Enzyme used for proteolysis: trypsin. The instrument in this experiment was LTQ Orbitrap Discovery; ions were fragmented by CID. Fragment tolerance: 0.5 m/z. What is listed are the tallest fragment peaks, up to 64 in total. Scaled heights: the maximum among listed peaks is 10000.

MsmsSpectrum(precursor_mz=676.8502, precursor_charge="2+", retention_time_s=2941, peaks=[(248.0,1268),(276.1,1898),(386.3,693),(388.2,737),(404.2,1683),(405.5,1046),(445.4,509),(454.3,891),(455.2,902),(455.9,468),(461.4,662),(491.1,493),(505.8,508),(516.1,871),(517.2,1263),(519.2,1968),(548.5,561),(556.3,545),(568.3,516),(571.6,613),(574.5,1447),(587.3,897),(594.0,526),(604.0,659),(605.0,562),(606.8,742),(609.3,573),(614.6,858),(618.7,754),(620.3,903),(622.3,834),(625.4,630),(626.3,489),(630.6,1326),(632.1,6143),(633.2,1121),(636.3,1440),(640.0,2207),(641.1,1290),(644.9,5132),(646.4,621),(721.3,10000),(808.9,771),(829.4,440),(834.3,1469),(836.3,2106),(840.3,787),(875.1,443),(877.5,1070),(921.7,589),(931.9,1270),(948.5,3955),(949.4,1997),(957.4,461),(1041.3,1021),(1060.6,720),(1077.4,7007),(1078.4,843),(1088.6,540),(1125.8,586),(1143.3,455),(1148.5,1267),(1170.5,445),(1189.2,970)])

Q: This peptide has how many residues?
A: The peptide is 12 residues long.

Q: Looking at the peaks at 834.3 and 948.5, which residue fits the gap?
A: Gap 114.2: asparagine (N), residue mass 114.0.

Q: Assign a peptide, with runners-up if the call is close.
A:
1. (cam)-M(ox)AENLGFLGSLK	good

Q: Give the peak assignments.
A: 248.0 [a2], 276.1 [b2], 386.3 [y4-18], 404.2 [y4], 491.1 [a4], 517.2 [y5], 519.2 [b4], 632.1 [b5], 633.2 [b5 13C], 646.4 [y6-18], 721.3 [y7], 834.3 [y8], 836.3 [b7], 948.5 [y9], 1060.6 [y10-17], 1077.4 [y10], 1078.4 [y10 13C], 1148.5 [y11]

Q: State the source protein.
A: Succinate--CoA ligase [GDP-forming] subunit beta, mitochondrial (Suclg2, Q9Z2I8), residues 208 to 219.